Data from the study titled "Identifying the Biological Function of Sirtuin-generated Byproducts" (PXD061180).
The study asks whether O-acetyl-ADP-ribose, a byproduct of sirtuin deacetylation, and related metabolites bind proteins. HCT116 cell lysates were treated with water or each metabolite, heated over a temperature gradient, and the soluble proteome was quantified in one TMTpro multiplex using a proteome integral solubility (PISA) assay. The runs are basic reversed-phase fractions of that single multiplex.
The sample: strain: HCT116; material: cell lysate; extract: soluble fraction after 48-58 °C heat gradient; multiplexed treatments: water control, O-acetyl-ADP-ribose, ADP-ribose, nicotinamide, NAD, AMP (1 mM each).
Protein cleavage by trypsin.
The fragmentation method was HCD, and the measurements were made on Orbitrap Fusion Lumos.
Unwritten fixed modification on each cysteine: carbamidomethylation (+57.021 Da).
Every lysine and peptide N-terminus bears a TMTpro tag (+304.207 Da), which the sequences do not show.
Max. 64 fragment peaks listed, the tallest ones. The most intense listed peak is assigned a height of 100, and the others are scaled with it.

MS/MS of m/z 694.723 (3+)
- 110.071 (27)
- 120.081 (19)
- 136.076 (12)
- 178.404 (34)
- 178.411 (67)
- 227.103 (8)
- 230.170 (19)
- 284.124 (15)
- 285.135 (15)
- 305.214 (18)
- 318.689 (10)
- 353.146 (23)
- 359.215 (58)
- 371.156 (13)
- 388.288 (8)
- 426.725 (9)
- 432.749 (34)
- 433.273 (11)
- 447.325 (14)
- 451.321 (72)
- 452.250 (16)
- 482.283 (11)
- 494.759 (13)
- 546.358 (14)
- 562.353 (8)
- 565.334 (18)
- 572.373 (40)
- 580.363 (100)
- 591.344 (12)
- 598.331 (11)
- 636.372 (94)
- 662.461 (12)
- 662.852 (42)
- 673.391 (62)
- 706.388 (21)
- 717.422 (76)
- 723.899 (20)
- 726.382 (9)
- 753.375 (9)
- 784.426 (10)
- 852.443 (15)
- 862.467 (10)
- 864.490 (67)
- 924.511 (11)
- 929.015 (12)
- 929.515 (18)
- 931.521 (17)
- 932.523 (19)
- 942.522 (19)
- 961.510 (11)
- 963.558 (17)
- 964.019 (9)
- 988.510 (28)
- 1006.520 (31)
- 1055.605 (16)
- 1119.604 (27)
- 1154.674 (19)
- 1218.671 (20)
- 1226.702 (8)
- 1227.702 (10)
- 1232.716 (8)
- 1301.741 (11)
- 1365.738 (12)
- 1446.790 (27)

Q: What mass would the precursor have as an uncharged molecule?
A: The expression (m/z − 1.00728) × 3 evaluates to 2081.147 Da.

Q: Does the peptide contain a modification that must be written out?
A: Yes: oxidation on M1.

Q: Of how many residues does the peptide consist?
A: 13 residues long.

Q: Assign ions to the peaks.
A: 110.071 Imm-H | 120.081 Imm-F | 227.103 PE internal | 284.124 PEG internal | 285.135 FH internal | 305.214 intact tag | 359.215 y3 2+ | 371.156 PEGS internal | 432.749 y4 2+ | 451.321 y1 | 452.250 b1 | 482.283 y5 2+ | 562.353 y2-H2O | 565.334 b2 | 572.373 b3-CH4SO | 580.363 y2 | 636.372 b3 | 673.391 precursor-CH4SO 3+ | 717.422 y3 | 723.899 y10 2+ | 862.467 b5 | 864.490 y4 | 942.522 b7-CH4SO | 963.558 y5 | 988.510 b7-H2O | 1006.520 b7 | 1055.605 b8-CH4SO | 1119.604 b8 | 1154.674 b9-CH4SO | 1218.671 b9 | 1301.741 b10-CH4SO | 1365.738 b10 | 1446.790 y10

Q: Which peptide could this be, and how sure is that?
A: M(+15.99)IAPEGSLVFHEK
Match probability: 0.99

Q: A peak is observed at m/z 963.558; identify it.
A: m/z 963.558 is y5: the last 5 residues (VFHEK), charge 1+.

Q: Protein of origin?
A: Phosphatidylinositol transfer protein beta isoform (PITPNB, P48739), residues 74 to 86.